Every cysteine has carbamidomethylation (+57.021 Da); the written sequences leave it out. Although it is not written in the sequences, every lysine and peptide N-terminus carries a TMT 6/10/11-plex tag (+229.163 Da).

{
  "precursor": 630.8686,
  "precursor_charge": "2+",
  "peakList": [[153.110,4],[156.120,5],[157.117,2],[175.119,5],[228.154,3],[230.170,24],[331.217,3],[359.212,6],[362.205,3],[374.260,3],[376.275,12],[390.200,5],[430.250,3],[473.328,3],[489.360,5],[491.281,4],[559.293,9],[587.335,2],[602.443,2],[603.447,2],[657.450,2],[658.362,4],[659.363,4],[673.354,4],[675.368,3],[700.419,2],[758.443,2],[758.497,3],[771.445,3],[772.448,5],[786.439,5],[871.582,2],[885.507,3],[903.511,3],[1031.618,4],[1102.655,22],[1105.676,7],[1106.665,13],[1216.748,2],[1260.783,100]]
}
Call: QSAALCLLR - 0.90
Modifications: only the fixed ones | Chemical formula: C51[13C]4H98N15[15N]O15S | Calculated mass: 1259.7223 Da | Mass error: +0.3 ppm | Matched intensity: 13% | Backbone bonds with an ion: 4 of 8 | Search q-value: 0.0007 | Measured neutral mass: 1259.723 Da
Annotation: y1+ at 175.12 | whole tag at 230.17 | b4+ at 587.34 | b5+ at 700.42 | y8-H2O+ at 885.51 | y8+ at 903.51

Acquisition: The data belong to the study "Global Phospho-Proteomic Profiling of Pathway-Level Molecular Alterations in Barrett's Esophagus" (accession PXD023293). Biological source: Homo sapiens. Sample conditions: material: esophageal biopsy; multiplexed: Barrett's esophagus, paired adjacent normal and non-Barrett's control biopsies. Digest: trypsin. The instrument was Q Exactive HF-X. Charge deconvolution was applied to those fragments whose charge was readable.